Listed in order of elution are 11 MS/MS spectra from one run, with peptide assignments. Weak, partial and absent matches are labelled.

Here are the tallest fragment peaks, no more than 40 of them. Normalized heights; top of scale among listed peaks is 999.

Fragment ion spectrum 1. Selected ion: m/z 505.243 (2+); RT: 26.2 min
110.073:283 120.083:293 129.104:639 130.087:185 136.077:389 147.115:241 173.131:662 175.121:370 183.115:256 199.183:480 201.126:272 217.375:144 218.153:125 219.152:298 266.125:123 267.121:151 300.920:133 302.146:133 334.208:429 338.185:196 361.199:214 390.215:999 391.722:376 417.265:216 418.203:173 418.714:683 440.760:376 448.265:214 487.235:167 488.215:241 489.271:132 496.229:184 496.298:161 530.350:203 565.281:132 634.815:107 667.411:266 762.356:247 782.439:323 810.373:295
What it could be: unassigned
Measured neutral mass: 1008.471 Da

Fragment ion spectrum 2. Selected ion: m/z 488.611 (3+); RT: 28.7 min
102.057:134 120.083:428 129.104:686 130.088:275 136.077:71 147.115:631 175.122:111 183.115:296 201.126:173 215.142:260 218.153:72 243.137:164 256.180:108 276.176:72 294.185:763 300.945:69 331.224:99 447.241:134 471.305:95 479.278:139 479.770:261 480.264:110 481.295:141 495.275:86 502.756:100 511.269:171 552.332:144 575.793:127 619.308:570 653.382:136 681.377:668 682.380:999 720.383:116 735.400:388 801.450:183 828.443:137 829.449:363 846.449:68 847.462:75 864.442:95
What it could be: no peptide assigned
Measured neutral mass: 1462.811 Da

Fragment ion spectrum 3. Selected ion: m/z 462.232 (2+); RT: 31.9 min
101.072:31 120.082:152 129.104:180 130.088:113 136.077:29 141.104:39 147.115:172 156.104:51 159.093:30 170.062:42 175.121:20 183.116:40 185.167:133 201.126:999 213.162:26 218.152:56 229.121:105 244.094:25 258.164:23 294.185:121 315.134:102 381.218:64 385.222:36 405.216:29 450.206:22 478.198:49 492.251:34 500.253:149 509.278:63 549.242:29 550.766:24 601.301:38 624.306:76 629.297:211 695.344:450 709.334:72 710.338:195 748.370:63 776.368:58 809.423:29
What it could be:
1) DIADQYAK: 99%
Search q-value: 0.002; Measured neutral mass: 922.449 Da
Peak annotations:
101.072  imm(Q)
129.104  y1-H2O
130.088  y1-NH3
136.077  imm(Y)
147.115  y1
201.126  a2
218.152  y2
229.121  b2
244.094  int. DQ
315.134  int. ADQ
381.218  y3
478.198  int. ADQY
492.251  y4-NH3
509.278  y4
624.306  y5
695.344  y6

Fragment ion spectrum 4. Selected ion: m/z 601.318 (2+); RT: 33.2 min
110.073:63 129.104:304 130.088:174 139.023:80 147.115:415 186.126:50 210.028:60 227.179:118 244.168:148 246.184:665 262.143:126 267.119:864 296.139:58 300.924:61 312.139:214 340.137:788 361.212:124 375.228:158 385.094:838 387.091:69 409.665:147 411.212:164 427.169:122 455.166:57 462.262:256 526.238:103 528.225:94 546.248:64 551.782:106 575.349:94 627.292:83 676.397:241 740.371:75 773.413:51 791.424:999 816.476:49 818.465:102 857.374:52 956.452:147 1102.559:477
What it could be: no confident match
Measured neutral mass: 1200.621 Da

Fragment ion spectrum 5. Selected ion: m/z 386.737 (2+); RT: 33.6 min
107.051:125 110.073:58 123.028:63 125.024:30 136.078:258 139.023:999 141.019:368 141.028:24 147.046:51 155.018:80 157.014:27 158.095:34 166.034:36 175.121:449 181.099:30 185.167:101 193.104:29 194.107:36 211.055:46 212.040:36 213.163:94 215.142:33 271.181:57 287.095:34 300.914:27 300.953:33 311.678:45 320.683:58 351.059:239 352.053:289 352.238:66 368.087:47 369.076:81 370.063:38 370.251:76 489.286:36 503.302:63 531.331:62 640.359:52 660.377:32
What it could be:
1) AQLELAK: 25%
Measured neutral mass: 771.459 Da
Peak annotations: none

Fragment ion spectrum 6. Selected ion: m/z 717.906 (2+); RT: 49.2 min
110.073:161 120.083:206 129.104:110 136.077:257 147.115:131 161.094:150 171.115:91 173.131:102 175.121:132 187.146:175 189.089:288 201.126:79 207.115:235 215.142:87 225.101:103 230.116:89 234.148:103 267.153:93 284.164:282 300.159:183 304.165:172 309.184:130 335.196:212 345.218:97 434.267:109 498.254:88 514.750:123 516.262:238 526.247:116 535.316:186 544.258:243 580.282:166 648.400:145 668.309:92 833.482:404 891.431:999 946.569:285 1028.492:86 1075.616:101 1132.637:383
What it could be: none found
Measured neutral mass: 1433.797 Da

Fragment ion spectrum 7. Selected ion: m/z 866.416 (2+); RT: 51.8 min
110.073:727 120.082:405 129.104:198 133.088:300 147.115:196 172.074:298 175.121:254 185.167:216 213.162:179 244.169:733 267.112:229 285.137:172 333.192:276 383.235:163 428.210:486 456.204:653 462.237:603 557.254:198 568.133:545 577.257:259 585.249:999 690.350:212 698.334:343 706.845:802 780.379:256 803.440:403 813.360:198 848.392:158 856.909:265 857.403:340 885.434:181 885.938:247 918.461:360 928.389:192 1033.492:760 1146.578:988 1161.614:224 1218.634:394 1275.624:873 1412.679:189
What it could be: not identified
Measured neutral mass: 1730.817 Da

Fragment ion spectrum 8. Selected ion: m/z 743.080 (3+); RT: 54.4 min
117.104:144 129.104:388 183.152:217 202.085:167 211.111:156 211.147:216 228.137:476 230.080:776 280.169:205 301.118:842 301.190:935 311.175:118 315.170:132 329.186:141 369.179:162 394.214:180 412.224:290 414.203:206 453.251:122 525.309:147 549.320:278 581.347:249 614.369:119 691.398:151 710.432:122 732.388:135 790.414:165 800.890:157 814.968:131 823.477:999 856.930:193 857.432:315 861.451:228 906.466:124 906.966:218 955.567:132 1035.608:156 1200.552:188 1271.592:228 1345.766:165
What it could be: no peptide assigned
Measured neutral mass: 2226.218 Da

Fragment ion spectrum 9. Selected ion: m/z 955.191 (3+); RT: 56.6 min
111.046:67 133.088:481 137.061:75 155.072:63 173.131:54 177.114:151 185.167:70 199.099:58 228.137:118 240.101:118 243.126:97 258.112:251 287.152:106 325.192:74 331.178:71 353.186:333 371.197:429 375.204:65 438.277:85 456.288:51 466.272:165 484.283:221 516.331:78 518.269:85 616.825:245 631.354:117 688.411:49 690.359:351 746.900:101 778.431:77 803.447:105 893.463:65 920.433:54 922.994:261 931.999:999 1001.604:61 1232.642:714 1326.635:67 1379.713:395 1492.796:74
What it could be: not identified
Measured neutral mass: 2862.551 Da

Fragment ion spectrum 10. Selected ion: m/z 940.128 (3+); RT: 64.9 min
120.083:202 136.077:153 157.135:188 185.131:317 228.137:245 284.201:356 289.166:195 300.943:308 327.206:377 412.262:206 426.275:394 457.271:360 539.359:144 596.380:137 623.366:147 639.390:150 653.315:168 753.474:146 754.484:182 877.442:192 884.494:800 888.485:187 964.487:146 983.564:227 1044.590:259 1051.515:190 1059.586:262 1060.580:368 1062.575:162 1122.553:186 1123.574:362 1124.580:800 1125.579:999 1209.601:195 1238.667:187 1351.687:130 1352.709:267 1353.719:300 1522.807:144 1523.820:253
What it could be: no confident match
Measured neutral mass: 2817.362 Da

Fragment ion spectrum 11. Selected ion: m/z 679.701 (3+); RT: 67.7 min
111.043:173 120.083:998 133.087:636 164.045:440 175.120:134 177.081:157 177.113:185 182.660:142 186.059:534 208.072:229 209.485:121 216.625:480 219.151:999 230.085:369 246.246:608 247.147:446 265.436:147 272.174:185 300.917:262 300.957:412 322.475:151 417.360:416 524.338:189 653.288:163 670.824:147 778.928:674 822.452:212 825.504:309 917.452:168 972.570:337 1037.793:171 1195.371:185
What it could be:
1) FVFSPMNELFTSLHVLR: 90%
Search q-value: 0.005; Measured neutral mass: 2036.081 Da
Peak annotations:
120.083  imm(F)
175.120  y1
219.151  a2
247.147  b2
524.338  y4
778.928  y13++
822.452  y14++
825.504  y7
972.570  y8

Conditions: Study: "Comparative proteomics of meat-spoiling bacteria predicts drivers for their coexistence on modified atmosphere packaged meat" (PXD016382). Proteolysis was carried out with trypsin. Fragmentation was carried out by HCD, with Q Exactive HF-X as the instrument.